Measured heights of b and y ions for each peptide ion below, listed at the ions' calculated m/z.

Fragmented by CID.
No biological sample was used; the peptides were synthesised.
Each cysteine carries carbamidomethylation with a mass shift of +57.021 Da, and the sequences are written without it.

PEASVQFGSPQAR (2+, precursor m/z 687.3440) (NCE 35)
227.103 = 15 <b2>
246.156 = 3 <y2>
298.140 = 31 <b3>
308.164 = 1 <y6^2>
374.215 = 3 <y3>
381.698 = 4 <y7^2>
385.172 = 12 <b4>
445.728 = 7 <y8^2>
471.267 = 50 <y4>
484.240 = 14 <b5>
495.262 = 7 <y9^2>
538.778 = 9 <y10^2>
558.299 = 33 <y5>
574.296 = 10 <y11^2>
612.299 = 36 <b6>
615.321 = 91 <y6>
638.818 = 15 <y12^2>
759.367 = 26 <b7>
762.389 = 77 <y7>
816.389 = 19 <b8>
890.448 = 100 <y8>
903.421 = 20 <b9>
989.516 = 22 <y9>
1000.473 = 3 <b10>
1076.548 = 22 <y10>
1128.532 = 4 <b11>
1147.585 = 29 <y11>
1199.569 = 7 <b12>
1276.628 = 4 <y12>

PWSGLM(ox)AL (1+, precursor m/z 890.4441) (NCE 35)
284.139 = 10 <b2>
350.174 = 9 <y3>
371.171 = 13 <b3>
428.193 = 9 <b4>
463.258 = 4 <y4>
520.280 = 7 <y5>
541.277 = 55 <b5>
607.312 = 47 <y6>
688.312 = 56 <b6>
759.349 = 100 <b7>
793.391 = 12 <y7>

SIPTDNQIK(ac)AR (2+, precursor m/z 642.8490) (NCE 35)
416.262 = 2 <y3>
542.791 = 100 <y9^2>
771.447 = 1 <y6>
1084.575 = 3 <y9>

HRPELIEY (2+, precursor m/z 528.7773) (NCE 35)
182.081 = 8 <y1>
294.167 = 12 <b2>
311.124 = 8 <y2>
317.177 = 5 <b5^2>
373.719 = 13 <b6^2>
424.208 = 12 <y3>
438.240 = 100 <b7^2>
520.263 = 21 <b4>
633.347 = 15 <b5>
746.431 = 49 <b6>
763.387 = 9 <y6>
875.473 = 17 <b7>

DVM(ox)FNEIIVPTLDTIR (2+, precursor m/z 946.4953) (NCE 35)
362.138 = 2 <b3>
504.278 = 3 <y4>
718.409 = 1 <y6>
752.292 = 7 <b6>
815.462 = 100 <y7>
839.448 = 2 <y14^2>
865.376 = 13 <b7>
914.531 = 43 <y8>
978.460 = 20 <b8>
1027.615 = 23 <y9>
1077.529 = 53 <b9>
1140.699 = 9 <y10>
1269.741 = 3 <y11>
1383.784 = 2 <y12>
1388.713 = 2 <b12>

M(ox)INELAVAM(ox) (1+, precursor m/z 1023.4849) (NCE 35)
375.170 = 3 <b3>
407.196 = 3 <y4>
504.212 = 6 <b4>
520.280 = 4 <y5>
617.296 = 12 <b5>
649.323 = 3 <y6>
688.333 = 35 <b6>
763.365 = 5 <y7>
787.402 = 100 <b7>
858.439 = 66 <b8>

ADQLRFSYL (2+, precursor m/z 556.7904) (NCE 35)
187.071 = 4 <b2>
295.165 = 45 <y2>
315.130 = 10 <b3>
343.187 = 2 <y5^2>
366.195 = 1 <b6^2>
382.197 = 7 <y3>
409.711 = 3 <b7^2>
428.214 = 10 <b4>
463.758 = 16 <y7^2>
491.243 = 100 <b8^2>
521.272 = 15 <y8^2>
529.266 = 28 <y4>
584.315 = 22 <b5>
685.367 = 21 <y5>
731.383 = 11 <b6>
798.451 = 16 <y6>
818.416 = 59 <b7>
926.509 = 4 <y7>
981.479 = 30 <b8>

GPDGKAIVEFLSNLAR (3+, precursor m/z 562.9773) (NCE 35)
175.119 = 18 <y1>
228.116 = 5 <b5^2>
246.156 = 40 <y2>
270.108 = 3 <b3>
327.130 = 3 <b4>
337.203 = 10 <y6^2>
359.240 = 23 <y3>
369.711 = 12 <b8^2>
410.737 = 30 <y7^2>
434.232 = 38 <b9^2>
455.225 = 8 <b5>
473.283 = 55 <y4>
475.259 = 12 <y8^2>
507.766 = 88 <b10^2>
524.793 = 28 <y9^2>
526.262 = 23 <b6>
581.335 = 3 <y10^2>
607.824 = 55 <b12^2>
616.854 = 10 <y11^2>
639.346 = 33 <b7>
664.846 = 20 <b13^2>
673.399 = 58 <y6>
680.901 = 5 <y12^2>
709.412 = 5 <y13^2>
721.388 = 100 <b14^2>
738.414 = 30 <b8>
756.906 = 40 <b15^2>
766.925 = 5 <y14^2>
820.468 = 23 <y7>
867.457 = 43 <b9>
949.510 = 8 <y8>
1014.525 = 30 <b10>

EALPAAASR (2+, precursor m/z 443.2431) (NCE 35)
175.119 = 2 <y1>
201.087 = 9 <b2>
262.151 = 31 <y2>
286.661 = 100 <y6^2>
314.171 = 19 <b3>
333.188 = 31 <y3>
343.203 = 8 <y7^2>
404.225 = 13 <y4>
475.262 = 5 <y5>
572.315 = 68 <y6>
624.335 = 1 <b7>
685.399 = 5 <y7>

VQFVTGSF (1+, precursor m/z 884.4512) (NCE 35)
310.140 = 1 <y3>
375.203 = 50 <b3>
411.187 = 13 <y4>
474.271 = 63 <b4>
510.256 = 24 <y5>
575.319 = 29 <b5>
632.340 = 46 <b6>
657.324 = 67 <y6>
719.372 = 100 <b7>
785.383 = 2 <y7>

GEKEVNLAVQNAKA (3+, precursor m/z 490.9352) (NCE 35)
187.071 = 13 <b2>
218.150 = 6 <y2>
266.148 = 3 <y5^2>
272.142 = 2 <b5^2>
289.187 = 4 <y3>
315.166 = 22 <b3>
329.164 = 5 <b6^2>
351.201 = 17 <y7^2>
385.706 = 32 <b7^2>
403.230 = 21 <y4>
407.743 = 30 <y8^2>
421.224 = 49 <b8^2>
444.209 = 10 <b4>
464.764 = 14 <y9^2>
470.759 = 46 <b9^2>
514.298 = 8 <y10^2>
531.289 = 51 <y5>
534.788 = 10 <b10^2>
543.277 = 5 <b5>
578.820 = 3 <y11^2>
591.809 = 7 <b11^2>
627.328 = 16 <b12^2>
630.357 = 100 <y6>
642.867 = 16 <y12^2>
657.320 = 12 <b6>
691.375 = 86 <b13^2>
701.394 = 30 <y7>
707.388 = 2 <y13^2>
770.404 = 17 <b7>
814.478 = 3 <y8>
841.441 = 15 <b8>
940.510 = 3 <b9>

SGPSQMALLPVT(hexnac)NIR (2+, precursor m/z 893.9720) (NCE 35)
288.203 = 1 <y2>
402.246 = 3 <y3>
457.204 = 6 <b5>
588.245 = 10 <b6>
659.282 = 9 <b7>
665.874 = 1 <y10^2>
706.373 = 5 <y4>
772.366 = 34 <b8>
773.419 = 16 <y12^2>
805.441 = 2 <y5>
821.945 = 12 <y13^2>
850.456 = 22 <y14^2>
885.450 = 81 <b9>
902.494 = 100 <y6>
1015.578 = 40 <y7>
1081.571 = 7 <b11>
1128.662 = 23 <y8>
1199.699 = 13 <y9>
1330.740 = 7 <y10>
1612.825 = 2 <b14>
1642.883 = 2 <y13>

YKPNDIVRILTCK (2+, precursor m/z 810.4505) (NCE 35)
292.166 = 3 <b2>
307.143 = 3 <y2>
408.191 = 5 <y3>
503.261 = 2 <b4>
521.275 = 2 <y4>
618.288 = 4 <b5>
634.359 = 2 <y5>
657.382 = 2 <b11^2>
664.871 = 100 <y11^2>
728.919 = 5 <y12^2>
731.372 = 1 <b6>
737.398 = 5 <b12^2>
790.460 = 6 <y6>
830.441 = 2 <b7>
889.529 = 4 <y7>
986.542 = 2 <b8>
1002.613 = 8 <y8>
1099.626 = 3 <b9>
1117.640 = 3 <y9>
1212.710 = 7 <b10>
1231.683 = 1 <y10>
1313.758 = 2 <b11>
1328.735 = 22 <y11>

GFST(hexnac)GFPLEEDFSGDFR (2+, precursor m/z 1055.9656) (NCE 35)
322.187 = 5 <y2>
437.214 = 1 <y3>
494.236 = 3 <y4>
551.228 = 2 <y9^2>
581.268 = 5 <y5>
656.296 = 4 <y11^2>
728.336 = 6 <y6>
729.830 = 4 <y12^2>
758.341 = 2 <y13^2>
843.363 = 8 <y7>
972.406 = 11 <y8>
1101.448 = 10 <y9>
1214.532 = 2 <y10>
1311.585 = 100 <y11>
1458.654 = 6 <y12>
1515.675 = 8 <y13>
1789.744 = 2 <b15>